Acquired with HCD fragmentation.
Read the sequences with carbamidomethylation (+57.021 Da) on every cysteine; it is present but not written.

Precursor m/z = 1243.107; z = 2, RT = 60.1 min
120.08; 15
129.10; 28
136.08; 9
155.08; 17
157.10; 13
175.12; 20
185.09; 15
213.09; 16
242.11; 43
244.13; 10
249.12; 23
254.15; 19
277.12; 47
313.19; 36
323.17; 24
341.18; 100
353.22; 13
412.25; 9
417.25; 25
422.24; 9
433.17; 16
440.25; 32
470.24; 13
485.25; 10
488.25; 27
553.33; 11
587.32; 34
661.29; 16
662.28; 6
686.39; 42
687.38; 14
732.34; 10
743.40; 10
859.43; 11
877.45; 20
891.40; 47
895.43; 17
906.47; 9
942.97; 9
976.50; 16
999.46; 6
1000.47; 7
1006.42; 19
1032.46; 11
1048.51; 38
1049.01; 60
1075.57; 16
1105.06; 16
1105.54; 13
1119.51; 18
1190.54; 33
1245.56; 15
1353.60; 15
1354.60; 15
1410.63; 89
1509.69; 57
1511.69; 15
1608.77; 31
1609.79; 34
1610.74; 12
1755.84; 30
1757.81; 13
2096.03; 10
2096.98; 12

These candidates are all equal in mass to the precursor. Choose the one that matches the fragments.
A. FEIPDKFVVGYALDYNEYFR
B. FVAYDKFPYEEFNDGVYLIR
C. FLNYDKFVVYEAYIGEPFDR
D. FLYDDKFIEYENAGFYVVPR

The peptide is FEIPDKFVVGYALDYNEYFR (A). b and y ions that find a matching peak: 18 for A, 1 for B, 1 for C and 2 for D.

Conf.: 0.99
Assignments:
imm(F): 120.08
int VG-CO: 129.10
imm(Y): 136.08
int VG: 157.10
y1: 175.12
int PD-CO: 185.09
int PD: 213.09
int DK: 244.13
a2: 249.12
b2: 277.12
int PDK: 341.18
y3: 485.25
int PDKF: 488.25
int PDKFV: 587.32
int PDKFVV: 686.39
b7-H2O: 859.43
b7: 877.45
y6: 891.40
b8: 976.50
y7: 1006.42
y17^2: 1048.51
y17^2 M+1: 1049.01
b9: 1075.57
y18^2: 1105.06
y8: 1119.51
y9: 1190.54
y10: 1353.60
y10 M+1: 1354.60
y11: 1410.63
y12: 1509.69
y13: 1608.77
y13 M+1: 1609.79
y14: 1755.84
y17: 2096.03